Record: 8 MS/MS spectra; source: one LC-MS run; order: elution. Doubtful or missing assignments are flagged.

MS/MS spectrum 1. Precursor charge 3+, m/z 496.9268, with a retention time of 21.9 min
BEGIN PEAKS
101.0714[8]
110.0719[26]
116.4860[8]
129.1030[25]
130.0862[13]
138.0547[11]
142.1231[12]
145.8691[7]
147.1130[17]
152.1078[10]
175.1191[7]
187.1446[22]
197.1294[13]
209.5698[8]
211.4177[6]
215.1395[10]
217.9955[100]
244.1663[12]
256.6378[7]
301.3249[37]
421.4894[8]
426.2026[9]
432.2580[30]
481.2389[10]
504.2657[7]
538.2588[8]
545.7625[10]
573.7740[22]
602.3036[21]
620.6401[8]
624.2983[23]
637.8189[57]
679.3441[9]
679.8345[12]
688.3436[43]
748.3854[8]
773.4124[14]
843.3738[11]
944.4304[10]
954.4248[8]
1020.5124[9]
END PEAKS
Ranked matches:
1. LTALEEREN[Deamidated]ERK: 98%
Modified residues: deamidation on N9
Stretches of unproven order: E6-N9
Identified fragments:
129.1030 y1-H2O
130.0862 y1-NH3
147.1130 y1
152.1078 y2++
187.1446 a2
197.1294 b2-H2O
215.1395 b2
432.2580 y3
481.2389 y7++
545.7625 y8++
602.3036 y9++
637.8189 y10++
679.3441 y11-H2O++
679.8345 y11-NH3++
688.3436 y11++

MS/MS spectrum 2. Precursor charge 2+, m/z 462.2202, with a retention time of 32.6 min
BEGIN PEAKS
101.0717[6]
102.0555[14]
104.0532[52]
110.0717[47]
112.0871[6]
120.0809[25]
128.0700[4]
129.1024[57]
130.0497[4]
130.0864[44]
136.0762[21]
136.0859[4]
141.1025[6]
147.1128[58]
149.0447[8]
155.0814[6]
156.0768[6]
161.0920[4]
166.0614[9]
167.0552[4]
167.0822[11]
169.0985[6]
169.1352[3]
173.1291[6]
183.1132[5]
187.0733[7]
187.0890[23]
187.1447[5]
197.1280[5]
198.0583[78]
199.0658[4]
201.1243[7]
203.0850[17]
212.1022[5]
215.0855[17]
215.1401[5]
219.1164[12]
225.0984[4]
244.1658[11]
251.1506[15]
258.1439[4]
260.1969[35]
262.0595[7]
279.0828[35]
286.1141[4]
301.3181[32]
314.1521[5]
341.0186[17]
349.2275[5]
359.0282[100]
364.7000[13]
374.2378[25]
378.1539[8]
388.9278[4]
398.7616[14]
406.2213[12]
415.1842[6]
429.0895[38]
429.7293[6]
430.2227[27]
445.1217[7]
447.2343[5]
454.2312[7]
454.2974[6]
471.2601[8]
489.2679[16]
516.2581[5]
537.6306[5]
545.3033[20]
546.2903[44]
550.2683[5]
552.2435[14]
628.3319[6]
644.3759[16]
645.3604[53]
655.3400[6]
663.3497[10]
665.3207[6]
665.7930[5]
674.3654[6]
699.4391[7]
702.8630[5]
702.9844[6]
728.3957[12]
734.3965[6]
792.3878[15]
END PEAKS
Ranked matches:
1. MM[Oxidation]VGN[Deamidated]NLK: 85%
2. MM[Oxidation]VGNN[Deamidated]LK: 5%
3. M[Oxidation]MVGN[Deamidated]NLK: 5%
The site of the modification is ambiguous.
Modified residues: oxidation on M2 and deamidation on N5
Stretches of unproven order: none
Identified fragments under the best match:
104.0532 immonium M
129.1024 y1-H2O
130.0864 y1-NH3
147.1128 y1
215.0855 b2-CH4SO
260.1969 y2
279.0828 b2
314.1521 b3-CH4SO
374.2378 y3
378.1539 b3
430.2227 precursor-CH4SO++
489.2679 y4
546.2903 y5
628.3319 y6-NH3
645.3604 y6
728.3957 y7-CH4SO
792.3878 y7

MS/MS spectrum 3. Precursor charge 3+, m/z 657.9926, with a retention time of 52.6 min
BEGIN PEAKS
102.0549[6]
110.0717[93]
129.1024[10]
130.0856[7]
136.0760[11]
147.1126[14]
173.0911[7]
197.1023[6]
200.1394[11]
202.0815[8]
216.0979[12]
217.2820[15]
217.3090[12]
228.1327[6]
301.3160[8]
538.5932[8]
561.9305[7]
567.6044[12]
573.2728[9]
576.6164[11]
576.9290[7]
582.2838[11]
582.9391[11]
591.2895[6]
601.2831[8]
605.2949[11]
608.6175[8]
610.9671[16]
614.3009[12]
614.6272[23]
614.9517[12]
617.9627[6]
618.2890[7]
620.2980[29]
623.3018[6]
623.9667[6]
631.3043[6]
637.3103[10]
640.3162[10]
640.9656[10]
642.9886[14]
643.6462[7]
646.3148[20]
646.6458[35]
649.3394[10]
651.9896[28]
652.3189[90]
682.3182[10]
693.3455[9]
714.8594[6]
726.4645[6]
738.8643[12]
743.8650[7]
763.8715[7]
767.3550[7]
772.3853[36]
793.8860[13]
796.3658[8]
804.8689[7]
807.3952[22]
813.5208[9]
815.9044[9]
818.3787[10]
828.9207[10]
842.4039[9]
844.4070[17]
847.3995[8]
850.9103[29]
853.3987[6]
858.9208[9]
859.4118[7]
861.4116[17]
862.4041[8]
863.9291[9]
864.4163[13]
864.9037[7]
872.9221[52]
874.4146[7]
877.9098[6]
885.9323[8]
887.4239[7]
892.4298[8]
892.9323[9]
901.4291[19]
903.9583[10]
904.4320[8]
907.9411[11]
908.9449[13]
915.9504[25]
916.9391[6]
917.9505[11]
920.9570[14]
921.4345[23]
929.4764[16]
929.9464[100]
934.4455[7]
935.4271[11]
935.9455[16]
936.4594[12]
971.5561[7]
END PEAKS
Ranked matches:
1. GLGGGGSRSSPGSVAASPSGGGGR: 45%
2. anything else: 55%
Identified fragments:
200.1394 a3
202.0815 internal-GGS
228.1327 b3
582.2838 y21+++
605.2949 b15-H2O++
614.3009 b15++
651.9896 precursor-H2O+++
652.3189 precursor-NH3+++
693.3455 b17++
743.8650 y17++
807.3952 y19-NH3++
815.9044 y19++
842.4039 b21++
844.4070 y20++
862.4041 b22-NH3++
863.9291 y21-H2O++
864.4163 y21-NH3++
872.9221 y21++
892.4298 y22-H2O++
892.9323 y22-NH3++
901.4291 y22++

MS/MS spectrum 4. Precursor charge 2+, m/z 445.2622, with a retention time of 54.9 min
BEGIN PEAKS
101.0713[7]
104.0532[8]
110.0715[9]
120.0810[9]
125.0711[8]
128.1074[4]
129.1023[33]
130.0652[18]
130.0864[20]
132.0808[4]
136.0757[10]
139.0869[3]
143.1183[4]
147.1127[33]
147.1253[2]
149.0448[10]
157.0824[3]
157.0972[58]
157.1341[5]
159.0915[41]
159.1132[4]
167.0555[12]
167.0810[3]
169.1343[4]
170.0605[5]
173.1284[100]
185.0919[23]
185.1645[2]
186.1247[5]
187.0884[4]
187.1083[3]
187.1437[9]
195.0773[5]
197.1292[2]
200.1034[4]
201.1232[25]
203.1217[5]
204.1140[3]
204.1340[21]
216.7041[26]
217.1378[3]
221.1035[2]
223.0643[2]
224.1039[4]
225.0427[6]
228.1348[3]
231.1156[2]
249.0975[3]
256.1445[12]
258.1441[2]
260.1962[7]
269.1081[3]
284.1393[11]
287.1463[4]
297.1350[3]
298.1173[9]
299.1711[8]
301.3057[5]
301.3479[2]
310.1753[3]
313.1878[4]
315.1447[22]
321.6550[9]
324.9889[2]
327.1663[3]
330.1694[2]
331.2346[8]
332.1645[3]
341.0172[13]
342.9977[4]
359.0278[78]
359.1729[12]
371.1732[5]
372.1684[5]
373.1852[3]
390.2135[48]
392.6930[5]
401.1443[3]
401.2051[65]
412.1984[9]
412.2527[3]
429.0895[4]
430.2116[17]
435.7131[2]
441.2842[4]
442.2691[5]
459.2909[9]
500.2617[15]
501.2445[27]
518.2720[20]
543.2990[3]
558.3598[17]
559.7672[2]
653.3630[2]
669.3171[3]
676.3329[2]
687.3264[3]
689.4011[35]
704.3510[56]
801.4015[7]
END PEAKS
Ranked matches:
1. SLMVQAIK: 99%
Modified residues: none
Stretches of unproven order: S1-L2
Identified fragments:
101.0713 immonium Q
104.0532 immonium M
129.1023 y1-H2O
130.0864 y1-NH3
147.1127 y1
173.1284 a2
201.1232 b2
260.1962 y2
299.1711 internal-VQA
313.1878 internal-QAI
331.2346 y3
332.1645 b3
359.1729 internal-MVQ
412.2527 internal-VQAI
430.2116 internal-MVQA
441.2842 y4-H2O
442.2691 y4-NH3
459.2909 y4
558.3598 y5
689.4011 y6

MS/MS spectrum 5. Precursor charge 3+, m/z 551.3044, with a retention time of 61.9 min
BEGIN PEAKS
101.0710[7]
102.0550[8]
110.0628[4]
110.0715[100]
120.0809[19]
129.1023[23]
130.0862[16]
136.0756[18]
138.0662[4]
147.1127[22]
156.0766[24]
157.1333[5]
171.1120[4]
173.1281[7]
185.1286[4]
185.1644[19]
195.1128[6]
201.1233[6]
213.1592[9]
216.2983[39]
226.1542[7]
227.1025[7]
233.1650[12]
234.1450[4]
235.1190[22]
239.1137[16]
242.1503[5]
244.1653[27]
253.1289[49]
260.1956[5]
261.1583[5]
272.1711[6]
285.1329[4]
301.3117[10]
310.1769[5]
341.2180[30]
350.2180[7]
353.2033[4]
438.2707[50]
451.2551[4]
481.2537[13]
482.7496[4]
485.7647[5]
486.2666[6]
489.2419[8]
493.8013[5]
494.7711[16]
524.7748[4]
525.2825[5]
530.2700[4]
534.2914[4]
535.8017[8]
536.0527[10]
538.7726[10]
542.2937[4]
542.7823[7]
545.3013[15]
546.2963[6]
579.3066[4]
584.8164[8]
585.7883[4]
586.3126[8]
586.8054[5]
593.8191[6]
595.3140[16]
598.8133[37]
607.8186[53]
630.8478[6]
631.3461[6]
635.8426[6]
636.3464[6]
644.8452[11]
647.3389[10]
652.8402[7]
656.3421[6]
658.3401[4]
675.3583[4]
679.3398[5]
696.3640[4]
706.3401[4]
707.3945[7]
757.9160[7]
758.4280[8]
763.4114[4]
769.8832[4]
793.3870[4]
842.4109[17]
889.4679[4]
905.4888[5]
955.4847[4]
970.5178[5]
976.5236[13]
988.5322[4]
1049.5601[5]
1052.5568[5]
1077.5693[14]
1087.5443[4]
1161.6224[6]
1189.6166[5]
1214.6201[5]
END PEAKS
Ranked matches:
1. HTFFRLVSPEPPPK: 99%
Modified residues: none
Stretches of unproven order: F3-V7, P9-E10
Identified fragments:
102.0550 immonium E
110.0715 immonium H
120.0809 immonium F
129.1023 y1-H2O
130.0862 y1-NH3
147.1127 y1
171.1120 y3++
185.1644 internal-LV-CO
195.1128 internal-PP
213.1592 internal-LV
226.1542 y2-H2O
227.1025 internal-PE
239.1137 b2
244.1653 y2
341.2180 y3
438.2707 y4
451.2551 b7++
485.7647 b8-H2O++
486.2666 b8-H2O++ 13C
494.7711 b8++
534.2914 b9-H2O++
545.3013 precursor-H2O+++
598.8133 b10-H2O++
607.8186 b10++
647.3389 y6-NH3
656.3421 b11++
696.3640 b12-NH3++
707.3945 y12++
757.9160 y13++
970.5178 b8-H2O
988.5322 b8
1214.6201 b10

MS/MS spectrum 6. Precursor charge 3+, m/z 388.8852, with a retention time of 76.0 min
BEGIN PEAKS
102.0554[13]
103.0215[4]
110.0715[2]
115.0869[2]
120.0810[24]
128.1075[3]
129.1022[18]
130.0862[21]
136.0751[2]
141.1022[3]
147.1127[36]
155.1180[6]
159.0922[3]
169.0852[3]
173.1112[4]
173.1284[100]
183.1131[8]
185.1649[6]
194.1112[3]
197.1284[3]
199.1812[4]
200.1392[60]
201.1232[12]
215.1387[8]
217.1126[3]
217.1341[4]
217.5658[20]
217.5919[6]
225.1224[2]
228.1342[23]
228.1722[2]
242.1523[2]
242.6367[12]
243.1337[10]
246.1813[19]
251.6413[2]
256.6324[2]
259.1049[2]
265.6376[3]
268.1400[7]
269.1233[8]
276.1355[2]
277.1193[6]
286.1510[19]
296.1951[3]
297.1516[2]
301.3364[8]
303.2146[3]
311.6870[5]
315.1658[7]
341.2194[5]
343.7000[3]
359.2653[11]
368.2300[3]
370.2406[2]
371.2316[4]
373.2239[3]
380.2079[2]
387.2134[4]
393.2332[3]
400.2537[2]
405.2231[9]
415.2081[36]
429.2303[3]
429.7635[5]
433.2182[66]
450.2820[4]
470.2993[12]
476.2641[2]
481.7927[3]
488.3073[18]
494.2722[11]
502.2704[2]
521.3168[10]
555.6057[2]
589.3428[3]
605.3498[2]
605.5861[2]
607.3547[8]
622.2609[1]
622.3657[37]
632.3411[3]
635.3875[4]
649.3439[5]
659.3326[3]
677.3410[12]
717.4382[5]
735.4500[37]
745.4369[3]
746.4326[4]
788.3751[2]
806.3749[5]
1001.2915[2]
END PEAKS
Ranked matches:
1. ERFPFELVK: 75%
2. ERFPFEIVK: 20%
The sequence fits with Ile and with Leu.
Identified fragments under the best match:
102.0554 a1
120.0810 immonium F
129.1022 y1-H2O
130.0862 y1-NH3
147.1127 y1
217.1126 b3++
228.1722 y2-H2O
246.1813 y2
256.6324 b4-H2O++
265.6376 b4++
268.1400 b2-H2O
269.1233 b2-NH3
286.1510 b2
359.2653 y3
405.2231 a3
415.2081 b3-H2O
433.2182 b3
470.2993 y4-H2O
488.3073 y4
649.3439 a5
659.3326 b5-H2O
677.3410 b5
788.3751 b6-H2O
806.3749 b6

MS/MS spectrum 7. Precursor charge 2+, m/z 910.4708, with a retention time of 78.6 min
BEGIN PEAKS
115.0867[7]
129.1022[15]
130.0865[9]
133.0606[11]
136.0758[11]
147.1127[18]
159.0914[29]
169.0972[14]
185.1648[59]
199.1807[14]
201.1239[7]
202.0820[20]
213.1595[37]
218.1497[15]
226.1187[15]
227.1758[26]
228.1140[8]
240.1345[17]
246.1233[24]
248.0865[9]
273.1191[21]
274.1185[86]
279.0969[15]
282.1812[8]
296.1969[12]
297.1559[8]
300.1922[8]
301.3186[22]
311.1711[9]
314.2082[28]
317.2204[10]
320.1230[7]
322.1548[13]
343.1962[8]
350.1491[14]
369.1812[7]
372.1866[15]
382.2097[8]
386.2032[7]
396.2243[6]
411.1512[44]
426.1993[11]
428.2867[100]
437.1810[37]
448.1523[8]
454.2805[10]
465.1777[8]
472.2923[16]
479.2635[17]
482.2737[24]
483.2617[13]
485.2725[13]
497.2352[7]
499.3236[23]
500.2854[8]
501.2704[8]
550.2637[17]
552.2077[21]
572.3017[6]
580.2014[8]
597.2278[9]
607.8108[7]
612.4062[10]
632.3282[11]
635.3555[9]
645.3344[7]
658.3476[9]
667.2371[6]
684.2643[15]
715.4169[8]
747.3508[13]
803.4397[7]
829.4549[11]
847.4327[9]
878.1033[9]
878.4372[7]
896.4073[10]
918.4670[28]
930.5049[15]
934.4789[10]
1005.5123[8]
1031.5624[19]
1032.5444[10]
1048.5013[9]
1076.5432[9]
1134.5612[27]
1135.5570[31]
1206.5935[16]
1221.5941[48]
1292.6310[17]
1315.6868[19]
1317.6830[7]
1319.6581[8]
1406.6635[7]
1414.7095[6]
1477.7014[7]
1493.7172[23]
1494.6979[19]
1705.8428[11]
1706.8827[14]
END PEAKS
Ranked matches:
1. AGITSALASSTLN[Deamidated]NEELK: 85%
2. AGITSALASSTLNN[Deamidated]EELK: 5%
The site of the modification is ambiguous.
Modified residues: deamidation on N13
Stretches of unproven order: A1-T4, S5-A6, S10-L12, N14-L17
Identified fragments under the best match:
129.1022 y1-H2O
130.0865 y1-NH3
147.1127 y1
343.1962 b4
483.2617 b6-H2O
501.2704 b6
632.3282 y5
747.3508 y6
1048.5013 y9
1135.5570 y10
1206.5935 y11
1319.6581 y12

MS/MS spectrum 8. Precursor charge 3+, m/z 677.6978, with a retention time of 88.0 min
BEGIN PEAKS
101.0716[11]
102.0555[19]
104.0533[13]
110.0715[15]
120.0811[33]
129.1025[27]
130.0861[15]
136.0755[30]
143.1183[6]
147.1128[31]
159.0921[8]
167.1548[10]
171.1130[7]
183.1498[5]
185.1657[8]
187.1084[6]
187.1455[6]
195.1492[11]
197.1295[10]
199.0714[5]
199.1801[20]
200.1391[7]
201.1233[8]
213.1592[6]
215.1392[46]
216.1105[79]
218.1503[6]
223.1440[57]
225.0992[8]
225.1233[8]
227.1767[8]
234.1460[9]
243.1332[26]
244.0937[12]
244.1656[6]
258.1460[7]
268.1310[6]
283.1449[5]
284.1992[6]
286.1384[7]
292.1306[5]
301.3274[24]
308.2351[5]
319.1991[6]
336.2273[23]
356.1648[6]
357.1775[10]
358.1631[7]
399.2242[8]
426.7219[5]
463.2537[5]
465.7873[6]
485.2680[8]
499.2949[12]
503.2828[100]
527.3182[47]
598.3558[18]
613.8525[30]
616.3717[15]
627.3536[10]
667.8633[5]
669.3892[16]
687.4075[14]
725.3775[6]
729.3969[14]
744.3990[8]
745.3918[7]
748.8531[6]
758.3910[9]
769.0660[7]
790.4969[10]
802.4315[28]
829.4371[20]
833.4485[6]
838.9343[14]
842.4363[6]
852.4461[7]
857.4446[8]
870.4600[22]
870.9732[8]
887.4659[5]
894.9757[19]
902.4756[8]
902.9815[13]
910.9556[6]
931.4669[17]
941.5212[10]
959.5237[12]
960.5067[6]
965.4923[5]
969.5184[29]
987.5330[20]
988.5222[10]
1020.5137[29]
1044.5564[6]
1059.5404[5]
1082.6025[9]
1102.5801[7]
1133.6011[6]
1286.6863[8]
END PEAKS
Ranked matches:
1. ELMTLRGSVLEDAIPSTAK: 99%
Modified residues: none
Stretches of unproven order: E1-L2, M3-R6, G7-V9, P15-S16
Identified fragments:
102.0555 a1
104.0533 immonium M
129.1025 y1-H2O
130.0861 y1-NH3
147.1128 y1
200.1391 y2-H2O
201.1233 y2-NH3
215.1392 a2
218.1503 y2
225.1233 b2-H2O
243.1332 b2
268.1310 internal-PST-H2O
286.1384 internal-PST
319.1991 y3
356.1648 b3-H2O
357.1775 internal-PSTA
358.1631 internal-LED
399.2242 internal-IPST
485.2680 y5-H2O
503.2828 y5
598.3558 y6-H2O
616.3717 y6
669.3892 y7-H2O
687.4075 y7
744.3990 b6
802.4315 y8
870.4600 b8-H2O
894.9757 y17++
931.4669 y9
969.5184 b9-H2O
987.5330 b9
1044.5564 y10
1082.6025 b10-H2O

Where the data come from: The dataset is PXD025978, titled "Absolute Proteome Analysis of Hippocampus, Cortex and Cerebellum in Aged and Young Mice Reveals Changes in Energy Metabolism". The analysed material came from Mus musculus. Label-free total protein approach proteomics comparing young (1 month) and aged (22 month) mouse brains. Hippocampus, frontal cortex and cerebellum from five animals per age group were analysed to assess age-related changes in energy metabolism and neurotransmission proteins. The sample: strain: C57BL/10J; extract: SDS lysate, MED FASP LysC and trypsin digest. The protein sample was treated with trypsin for digestion. Acquired on Q Exactive HF with HCD.